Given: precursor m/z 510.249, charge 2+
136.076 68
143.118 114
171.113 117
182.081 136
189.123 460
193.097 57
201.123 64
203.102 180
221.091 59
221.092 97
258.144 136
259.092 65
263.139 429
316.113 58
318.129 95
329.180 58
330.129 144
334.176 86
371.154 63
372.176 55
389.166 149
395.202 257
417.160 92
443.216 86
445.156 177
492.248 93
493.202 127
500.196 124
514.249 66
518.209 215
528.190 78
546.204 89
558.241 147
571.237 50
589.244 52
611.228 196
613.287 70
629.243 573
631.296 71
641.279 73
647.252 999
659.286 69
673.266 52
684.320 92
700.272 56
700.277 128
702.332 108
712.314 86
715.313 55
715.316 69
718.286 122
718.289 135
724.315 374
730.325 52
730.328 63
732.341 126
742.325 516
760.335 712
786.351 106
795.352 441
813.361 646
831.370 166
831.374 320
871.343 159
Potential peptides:
1) TTDAEELAVA [confident, 99%]
Theoretical neutral mass: 1018.4819 Da; Intensity explained: 54%; Bond coverage: 7 of 9; Protein match: DNA starvation/stationary phase protection protein (APY09_03800, A0A0V8RZJ2); Taxon: Schaalia odontolytica; Precursor neutral mass: 1018.483 Da
Ions assigned:
m/z 171.11: y2-H2O
m/z 189.12: y2
m/z 203.10: b2
m/z 259.09: int. EE
m/z 316.11: int. DAE
m/z 318.13: b3
m/z 330.13: int. AEE
m/z 371.15: b4-H2O
m/z 372.18: int. EEL
m/z 389.17: b4
m/z 417.16: int. TDAE
m/z 443.22: int. AEEL
m/z 445.16: int. DAEE
m/z 500.20: b5-H2O
m/z 518.21: b5
m/z 629.24: b6-H2O
m/z 647.25: b6
m/z 732.34: a7
m/z 742.33: b7-H2O
m/z 760.34: b7
m/z 813.36: b8-H2O
m/z 831.37: b8

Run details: Organism of origin: Schaalia odontolytica. Experimental condition: material: cell wall; medium: brain heart infusion (BHI) broth; time: 24 h growth; extract: mutanolysin-released cell wall proteins. The proteins were cleaved with trypsin. Measurements were performed with Orbitrap Fusion as the instrument.